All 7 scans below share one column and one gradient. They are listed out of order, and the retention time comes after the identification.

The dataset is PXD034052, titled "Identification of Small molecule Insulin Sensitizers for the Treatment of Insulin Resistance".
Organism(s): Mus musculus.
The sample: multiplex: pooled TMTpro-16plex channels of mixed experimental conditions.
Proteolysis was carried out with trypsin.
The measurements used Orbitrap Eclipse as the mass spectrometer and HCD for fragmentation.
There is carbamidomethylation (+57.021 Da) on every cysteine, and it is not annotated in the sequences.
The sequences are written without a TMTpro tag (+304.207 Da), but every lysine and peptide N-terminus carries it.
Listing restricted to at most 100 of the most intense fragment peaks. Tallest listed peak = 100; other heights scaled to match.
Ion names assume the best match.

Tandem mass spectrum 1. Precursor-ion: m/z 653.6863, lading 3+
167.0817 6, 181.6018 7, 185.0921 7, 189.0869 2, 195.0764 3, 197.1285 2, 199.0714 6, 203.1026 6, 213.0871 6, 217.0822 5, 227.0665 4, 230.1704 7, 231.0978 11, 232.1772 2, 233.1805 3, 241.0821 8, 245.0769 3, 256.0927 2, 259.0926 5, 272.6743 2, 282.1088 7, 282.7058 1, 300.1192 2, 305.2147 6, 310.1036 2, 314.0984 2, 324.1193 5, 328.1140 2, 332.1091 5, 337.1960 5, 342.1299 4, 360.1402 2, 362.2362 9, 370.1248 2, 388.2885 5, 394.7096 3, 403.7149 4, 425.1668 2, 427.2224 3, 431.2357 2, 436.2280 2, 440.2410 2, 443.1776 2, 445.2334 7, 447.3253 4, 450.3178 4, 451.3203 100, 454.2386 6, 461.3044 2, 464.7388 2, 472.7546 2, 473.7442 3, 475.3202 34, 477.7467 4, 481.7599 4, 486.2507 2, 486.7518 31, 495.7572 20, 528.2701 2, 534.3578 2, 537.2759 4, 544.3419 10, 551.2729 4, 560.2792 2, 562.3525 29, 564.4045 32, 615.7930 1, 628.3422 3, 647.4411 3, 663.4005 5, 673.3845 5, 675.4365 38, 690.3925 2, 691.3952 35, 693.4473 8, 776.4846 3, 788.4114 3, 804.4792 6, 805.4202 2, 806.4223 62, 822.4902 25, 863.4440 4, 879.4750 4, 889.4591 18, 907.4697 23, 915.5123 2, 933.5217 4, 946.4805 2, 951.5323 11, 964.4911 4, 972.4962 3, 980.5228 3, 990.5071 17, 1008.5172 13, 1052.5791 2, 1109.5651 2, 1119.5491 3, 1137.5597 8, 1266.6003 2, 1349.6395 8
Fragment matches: {"451.3203": "y1 +K", "564.4045": "y2 +L", "282.7058": "y2(2+)", "693.4473": "y3 +T[Formyl]", "822.4902": "y4 +E", "951.5323": "y5 +E", "1052.5791": "y6 +T", "362.2362": "b1 +G", "475.3202": "b2 +L", "562.3525": "b3 +S", "691.3952": "b4 +E", "806.4223": "b5 +D", "907.4697": "b6 +T", "1008.5172": "b7 +T", "1137.5597": "b8 +E", "1266.6003": "b9 +E", "675.4365": "y3-H2O", "804.4792": "y4-H2O", "933.5217": "y5-H2O", "544.3419": "b3-H2O", "673.3845": "b4-H2O", "788.4114": "b5-H2O", "889.4591": "b6-H2O", "990.5071": "b7-H2O", "1119.5491": "b8-H2O", "447.3253": "a2", "534.3578": "a3", "663.4005": "a4", "879.4750": "a6", "980.5228": "a7", "1109.5651": "a8", "185.0921": "internal TT-H2O", "189.0869": "internal SE-CO", "199.0714": "internal SE-H2O", "203.1026": "internal TT", "213.0871": "internal TE-H2O", "217.0822": "internal SE", "227.0665": "internal ED-H2O", "231.0978": "internal TE", "241.0821": "internal EE-H2O", "245.0769": "internal ED", "259.0926": "internal EE", "314.0984": "internal SED-H2O", "332.1091": "internal SED", "342.1299": "internal TEE-H2O", "360.1402": "internal TEE", "305.2147": "tag ion"}
Assignment: GLSEDTTEET[Formyl]LK (0.90)
Elution time: 21.7 minutes

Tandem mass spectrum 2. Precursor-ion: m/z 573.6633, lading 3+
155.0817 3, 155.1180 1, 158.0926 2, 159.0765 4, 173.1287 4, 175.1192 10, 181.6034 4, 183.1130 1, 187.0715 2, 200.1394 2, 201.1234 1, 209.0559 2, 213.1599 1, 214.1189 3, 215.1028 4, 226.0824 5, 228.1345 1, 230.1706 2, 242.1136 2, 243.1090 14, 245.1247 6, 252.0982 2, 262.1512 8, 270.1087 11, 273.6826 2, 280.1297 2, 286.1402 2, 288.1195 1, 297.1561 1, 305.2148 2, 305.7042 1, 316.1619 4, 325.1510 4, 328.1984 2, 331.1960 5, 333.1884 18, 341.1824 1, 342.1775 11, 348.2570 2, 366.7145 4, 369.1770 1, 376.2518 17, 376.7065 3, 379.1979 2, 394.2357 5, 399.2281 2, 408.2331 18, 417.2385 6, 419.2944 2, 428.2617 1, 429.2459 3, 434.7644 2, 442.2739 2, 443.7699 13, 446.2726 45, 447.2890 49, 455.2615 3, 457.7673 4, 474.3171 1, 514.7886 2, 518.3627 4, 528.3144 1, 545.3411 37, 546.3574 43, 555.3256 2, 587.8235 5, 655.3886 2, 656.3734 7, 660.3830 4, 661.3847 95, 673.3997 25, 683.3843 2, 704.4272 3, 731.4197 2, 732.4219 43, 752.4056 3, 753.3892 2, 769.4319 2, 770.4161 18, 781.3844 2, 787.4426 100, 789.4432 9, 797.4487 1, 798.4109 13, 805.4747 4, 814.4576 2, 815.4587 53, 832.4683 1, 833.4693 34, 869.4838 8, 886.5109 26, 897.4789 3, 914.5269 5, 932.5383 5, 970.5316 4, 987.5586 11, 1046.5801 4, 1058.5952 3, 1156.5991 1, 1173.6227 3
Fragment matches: {"175.1192": "y1 +R", "262.1512": "y2 +S", "333.1884": "y3 +A", "446.2726": "y4 +L", "545.3411": "y5 +V", "673.3997": "y6 +Q", "787.4426": "y7 +N", "886.5109": "y8 +V", "987.5586": "y9 +T", "1058.5952": "y10 +A", "1173.6227": "y11 +D", "376.2518": "b1 +A", "447.2890": "b2 +A", "546.3574": "b3 +V", "661.3847": "b4 +D", "732.4219": "b5 +A", "833.4693": "b6 +T", "932.5383": "b7 +V", "1046.5801": "b8 +N", "158.0926": "y1-NH3", "245.1247": "y2-NH3", "316.1619": "y3-NH3", "428.2617": "y4-H2O", "429.2459": "y4-NH3", "528.3144": "y5-NH3", "655.3886": "y6-H2O", "656.3734": "y6-NH3", "328.1984": "y6-H2O(2+)", "769.4319": "y7-H2O", "770.4161": "y7-NH3", "869.4838": "y8-NH3", "970.5316": "y9-NH3", "1156.5991": "y11-NH3", "815.4587": "b6-H2O", "914.5269": "b7-H2O", "348.2570": "a1", "419.2944": "a2", "518.3627": "a3", "704.4272": "a5", "805.4747": "a6", "159.0765": "internal AS", "173.1287": "internal TV-CO", "183.1130": "internal TV-H2O", "187.0715": "internal DA", "200.1394": "internal QV-CO", "201.1234": "internal TV", "213.1599": "internal VL", "214.1189": "internal VN", "215.1028": "internal VD", "228.1345": "internal QV", "243.1090": "internal NQ", "270.1087": "internal DAT-H2O", "286.1402": "internal AVD", "288.1195": "internal DAT", "342.1775": "internal VNQ", "455.2615": "internal NQVL", "305.2148": "tag ion"}
Assignment: AAVDATVNQVLASR (0.99)
Elution time: 37.8 minutes

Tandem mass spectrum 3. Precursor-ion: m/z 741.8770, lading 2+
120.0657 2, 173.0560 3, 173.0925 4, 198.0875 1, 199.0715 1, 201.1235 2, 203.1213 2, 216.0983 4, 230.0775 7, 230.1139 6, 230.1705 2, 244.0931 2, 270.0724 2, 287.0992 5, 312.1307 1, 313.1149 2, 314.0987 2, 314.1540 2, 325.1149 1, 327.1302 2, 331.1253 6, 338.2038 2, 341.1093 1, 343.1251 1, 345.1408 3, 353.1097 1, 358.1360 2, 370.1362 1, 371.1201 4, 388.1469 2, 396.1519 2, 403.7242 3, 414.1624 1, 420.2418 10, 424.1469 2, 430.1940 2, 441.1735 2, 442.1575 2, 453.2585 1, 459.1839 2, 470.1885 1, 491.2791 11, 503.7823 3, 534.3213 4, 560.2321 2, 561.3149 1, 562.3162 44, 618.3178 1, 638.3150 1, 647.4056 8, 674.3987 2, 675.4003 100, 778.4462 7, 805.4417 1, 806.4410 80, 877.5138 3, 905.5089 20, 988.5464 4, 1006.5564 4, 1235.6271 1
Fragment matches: {"120.0657": "y1 +T", "420.2418": "b1 +D", "491.2791": "b2 +A", "562.3162": "b3 +A", "675.4003": "b4 +L", "806.4410": "b5 +M", "905.5089": "b6 +V", "1006.5564": "b7 +T", "1235.6271": "b9 +ND", "173.0925": "y2-H2O", "230.1139": "y3-H2O", "345.1408": "y4-H2O", "459.1839": "y5-H2O", "560.2321": "y6-H2O", "988.5464": "b7-H2O", "534.3213": "a3", "647.4056": "a4", "778.4462": "a5", "877.5138": "a6", "173.0560": "internal DG", "198.0875": "internal TN-H2O", "201.1235": "internal VT", "216.0983": "internal TN", "230.0775": "internal ND", "244.0931": "internal DGA", "287.0992": "internal NDG", "313.1149": "internal TND-H2O", "331.1253": "internal TND", "358.1360": "internal NDGA", "388.1469": "internal TNDG", "430.1940": "internal VTND"}
Assignment: DAALMVTNDGAT (0.99)
Elution time: 22.5 minutes

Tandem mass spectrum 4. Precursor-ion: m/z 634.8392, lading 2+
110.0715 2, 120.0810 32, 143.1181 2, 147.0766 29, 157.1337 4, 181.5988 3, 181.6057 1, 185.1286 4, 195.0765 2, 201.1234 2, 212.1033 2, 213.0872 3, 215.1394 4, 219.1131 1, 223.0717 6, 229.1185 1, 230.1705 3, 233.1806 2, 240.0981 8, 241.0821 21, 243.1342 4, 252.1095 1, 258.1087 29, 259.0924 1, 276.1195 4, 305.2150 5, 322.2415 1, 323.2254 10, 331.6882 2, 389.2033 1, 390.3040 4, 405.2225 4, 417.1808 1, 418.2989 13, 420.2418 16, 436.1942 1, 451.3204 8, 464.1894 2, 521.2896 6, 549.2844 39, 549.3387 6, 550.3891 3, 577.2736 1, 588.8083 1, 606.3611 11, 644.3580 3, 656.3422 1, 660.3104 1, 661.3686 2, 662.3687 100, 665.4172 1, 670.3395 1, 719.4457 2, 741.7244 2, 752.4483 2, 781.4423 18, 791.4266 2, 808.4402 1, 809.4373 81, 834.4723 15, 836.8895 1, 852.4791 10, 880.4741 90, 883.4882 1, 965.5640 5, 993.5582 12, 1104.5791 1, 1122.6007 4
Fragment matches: {"147.0766": "y1 +Q", "276.1195": "y2 +E", "389.2033": "y3 +L", "420.2418": "b1 +D", "549.2844": "b2 +E", "662.3687": "b3 +L", "809.4373": "b4 +F", "880.4741": "b5 +A", "993.5582": "b6 +L", "1122.6007": "b7 +E", "258.1087": "y2-H2O", "259.0924": "y2-NH3", "644.3580": "b3-H2O", "791.4266": "b4-H2O", "521.2896": "a2", "781.4423": "a4", "852.4791": "a5", "965.5640": "a6", "157.1337": "internal AL-CO", "185.1286": "internal AL", "215.1394": "internal EL-CO", "219.1131": "internal FA", "243.1342": "internal EL", "120.0810": "imm. F", "305.2150": "tag ion"}
Assignment: DELFALEQ (0.99)
Elution time: 46.1 minutes

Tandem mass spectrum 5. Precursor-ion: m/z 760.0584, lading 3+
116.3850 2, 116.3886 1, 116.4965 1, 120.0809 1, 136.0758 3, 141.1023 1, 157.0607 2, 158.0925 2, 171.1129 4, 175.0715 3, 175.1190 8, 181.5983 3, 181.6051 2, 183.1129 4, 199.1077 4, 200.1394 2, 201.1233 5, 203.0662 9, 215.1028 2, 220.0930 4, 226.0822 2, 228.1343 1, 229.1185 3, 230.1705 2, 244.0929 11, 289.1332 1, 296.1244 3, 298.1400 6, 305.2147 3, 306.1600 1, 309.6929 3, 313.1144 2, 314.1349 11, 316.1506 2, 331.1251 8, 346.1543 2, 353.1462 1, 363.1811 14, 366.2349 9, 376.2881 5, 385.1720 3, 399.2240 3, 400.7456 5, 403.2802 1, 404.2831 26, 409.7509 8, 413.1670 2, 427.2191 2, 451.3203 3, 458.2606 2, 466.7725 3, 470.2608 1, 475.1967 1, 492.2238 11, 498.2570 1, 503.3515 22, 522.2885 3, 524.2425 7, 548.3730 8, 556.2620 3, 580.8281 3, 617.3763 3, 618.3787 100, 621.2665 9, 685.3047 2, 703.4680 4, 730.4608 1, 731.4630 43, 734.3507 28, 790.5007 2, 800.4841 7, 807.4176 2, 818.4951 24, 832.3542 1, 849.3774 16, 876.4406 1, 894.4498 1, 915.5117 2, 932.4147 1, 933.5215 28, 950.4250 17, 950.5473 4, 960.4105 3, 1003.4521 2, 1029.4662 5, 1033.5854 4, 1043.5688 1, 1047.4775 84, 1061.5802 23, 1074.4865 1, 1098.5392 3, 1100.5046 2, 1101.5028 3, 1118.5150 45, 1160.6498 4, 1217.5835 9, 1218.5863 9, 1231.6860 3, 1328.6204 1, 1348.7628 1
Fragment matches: {"175.1190": "y1 +R", "306.1600": "y2 +M", "363.1811": "y3 +G", "492.2238": "y4 +E", "621.2665": "y5 +E", "734.3507": "y6 +I", "849.3774": "y7 +D", "950.4250": "y8 +T", "1047.4775": "y9 +P", "524.2425": "y9(2+)", "1118.5150": "y10 +A", "1217.5835": "y11 +V", "404.2831": "b1 +V", "503.3515": "b2 +V", "618.3787": "b3 +D", "731.4630": "b4 +L", "818.4951": "b5 +S", "933.5215": "b6 +D", "1061.5802": "b7 +Q", "1160.6498": "b8 +V", "1231.6860": "b9 +A", "158.0925": "y1-NH3", "289.1332": "y2-NH3", "346.1543": "y3-NH3", "475.1967": "y4-NH3", "832.3542": "y7-NH3", "932.4147": "y8-H2O", "1029.4662": "y9-H2O", "1100.5046": "y10-H2O", "1328.6204": "y12-NH3", "800.4841": "b5-H2O", "915.5117": "b6-H2O", "1043.5688": "b7-H2O", "376.2881": "a1", "703.4680": "a4", "790.5007": "a5", "1033.5854": "a7", "171.1129": "internal VA", "175.0715": "internal SD-CO", "183.1129": "internal LS-H2O", "199.1077": "internal PT", "200.1394": "internal QV-CO", "201.1233": "internal LS", "203.0662": "internal SD", "215.1028": "internal VD", "228.1343": "internal QV", "229.1185": "internal DL", "244.0929": "internal DQ", "296.1244": "internal PTD-H2O", "298.1400": "internal DLS-H2O", "313.1144": "internal SDQ-H2O", "314.1349": "internal PTD", "316.1506": "internal DLS", "331.1251": "internal SDQ", "385.1720": "internal APTD", "427.2191": "internal PTDI", "556.2620": "internal PTDIE", "685.3047": "internal PTDIEE", "305.2147": "tag ion", "1101.5028": "y10-H2O isotope", "1218.5863": "y11 isotope"}
Assignment: VVDLSDQVAPTDIEEGMR (0.99)
Elution time: 46.0 minutes

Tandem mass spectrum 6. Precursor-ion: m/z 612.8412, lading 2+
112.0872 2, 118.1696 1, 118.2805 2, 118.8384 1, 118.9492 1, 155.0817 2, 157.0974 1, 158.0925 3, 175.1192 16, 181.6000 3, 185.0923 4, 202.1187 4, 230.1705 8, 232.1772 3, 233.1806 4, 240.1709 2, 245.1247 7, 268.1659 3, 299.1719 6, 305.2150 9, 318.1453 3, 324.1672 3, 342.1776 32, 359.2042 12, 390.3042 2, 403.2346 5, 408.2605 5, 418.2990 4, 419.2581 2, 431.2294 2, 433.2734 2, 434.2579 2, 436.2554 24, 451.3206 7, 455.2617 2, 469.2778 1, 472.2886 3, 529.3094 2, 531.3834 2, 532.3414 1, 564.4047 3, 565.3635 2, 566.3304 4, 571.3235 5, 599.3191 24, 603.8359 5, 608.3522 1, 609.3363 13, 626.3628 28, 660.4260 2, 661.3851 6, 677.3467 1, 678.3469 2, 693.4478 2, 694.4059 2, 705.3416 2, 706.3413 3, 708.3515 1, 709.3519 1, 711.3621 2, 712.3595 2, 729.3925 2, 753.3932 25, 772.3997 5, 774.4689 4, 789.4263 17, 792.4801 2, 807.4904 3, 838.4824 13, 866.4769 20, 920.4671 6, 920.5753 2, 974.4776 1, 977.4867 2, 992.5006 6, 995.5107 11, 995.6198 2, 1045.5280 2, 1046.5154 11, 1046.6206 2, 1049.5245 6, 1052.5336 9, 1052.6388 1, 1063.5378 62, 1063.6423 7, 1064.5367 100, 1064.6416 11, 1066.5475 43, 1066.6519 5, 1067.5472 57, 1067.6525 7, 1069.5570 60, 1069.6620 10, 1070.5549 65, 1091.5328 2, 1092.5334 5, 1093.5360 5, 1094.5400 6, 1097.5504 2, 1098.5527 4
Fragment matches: {"175.1192": "y1 +R", "359.2042": "y3 +PS", "472.2886": "y4 +L", "529.3094": "y5 +G", "626.3628": "y6 +P", "789.4263": "y7 +Y", "436.2554": "b1 +M", "599.3191": "b2 +Y", "753.3932": "b4 +PG", "866.4769": "b5 +L", "158.0925": "y1-NH3", "245.1247": "y2-NH3", "342.1776": "y3-NH3", "455.2617": "y4-NH3", "608.3522": "y6-H2O", "609.3363": "y6-NH3", "772.3997": "y7-NH3", "408.2605": "a1", "571.3235": "a2", "838.4824": "a5", "603.8359": "parent-H2O(2+)", "268.1659": "internal PGL", "318.1453": "internal YPG", "431.2294": "internal YPGL", "112.0872": "imm. R-NH3", "305.2150": "tag ion"}
Assignment: MYPGLPSR (0.99)
Elution time: 15.3 minutes

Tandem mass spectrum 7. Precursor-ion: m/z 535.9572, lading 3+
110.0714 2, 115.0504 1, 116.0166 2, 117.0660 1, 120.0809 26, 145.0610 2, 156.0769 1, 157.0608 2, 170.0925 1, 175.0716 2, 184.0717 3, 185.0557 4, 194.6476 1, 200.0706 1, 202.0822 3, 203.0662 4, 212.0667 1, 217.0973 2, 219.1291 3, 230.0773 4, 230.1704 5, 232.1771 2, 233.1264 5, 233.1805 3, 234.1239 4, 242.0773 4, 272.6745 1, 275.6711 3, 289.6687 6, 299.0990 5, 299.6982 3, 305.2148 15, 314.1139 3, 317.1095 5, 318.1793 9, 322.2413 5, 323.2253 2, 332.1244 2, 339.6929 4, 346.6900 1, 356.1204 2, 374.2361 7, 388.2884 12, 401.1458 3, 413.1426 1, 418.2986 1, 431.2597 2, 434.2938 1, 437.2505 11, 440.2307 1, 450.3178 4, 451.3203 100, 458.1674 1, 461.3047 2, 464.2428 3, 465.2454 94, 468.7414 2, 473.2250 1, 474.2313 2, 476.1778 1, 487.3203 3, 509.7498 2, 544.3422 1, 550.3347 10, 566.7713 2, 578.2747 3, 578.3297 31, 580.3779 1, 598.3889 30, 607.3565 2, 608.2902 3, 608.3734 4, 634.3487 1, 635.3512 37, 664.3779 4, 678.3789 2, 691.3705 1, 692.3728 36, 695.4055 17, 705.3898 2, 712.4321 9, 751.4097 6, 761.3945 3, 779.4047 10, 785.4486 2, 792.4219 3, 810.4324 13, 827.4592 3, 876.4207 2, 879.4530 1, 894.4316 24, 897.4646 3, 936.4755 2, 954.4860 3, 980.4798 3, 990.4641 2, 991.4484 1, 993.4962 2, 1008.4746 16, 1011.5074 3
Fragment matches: {"451.3203": "y1 +K", "598.3889": "y2 +F", "299.6982": "y2(2+)", "712.4321": "y3 +N", "827.4592": "y4 +D", "465.2454": "b1 +C", "578.3297": "b2 +L", "635.3512": "b3 +G", "692.3728": "b4 +G", "779.4047": "b5 +S", "894.4316": "b6 +D", "1008.4746": "b7 +N", "434.2938": "y1-NH3", "580.3779": "y2-H2O", "695.4055": "y3-NH3", "810.4324": "y4-NH3", "897.4646": "y5-NH3", "954.4860": "y6-NH3", "1011.5074": "y7-NH3", "761.3945": "b5-H2O", "876.4207": "b6-H2O", "990.4641": "b7-H2O", "991.4484": "b7-NH3", "437.2505": "a1", "550.3347": "a2", "607.3565": "a3", "664.3779": "a4", "751.4097": "a5", "980.4798": "a7", "115.0504": "internal GG", "117.0660": "internal GS-CO", "145.0610": "internal GS", "175.0716": "internal SD-CO", "184.0717": "internal GGS-H2O", "185.0557": "internal SD-H2O", "202.0822": "internal GGS", "203.0662": "internal SD", "230.0773": "internal DN", "299.0990": "internal SDN-H2O", "317.1095": "internal SDN", "120.0809": "imm. F", "305.2148": "tag ion"}
Assignment: CLGGSDNFK (0.99)
Elution time: 14.1 minutes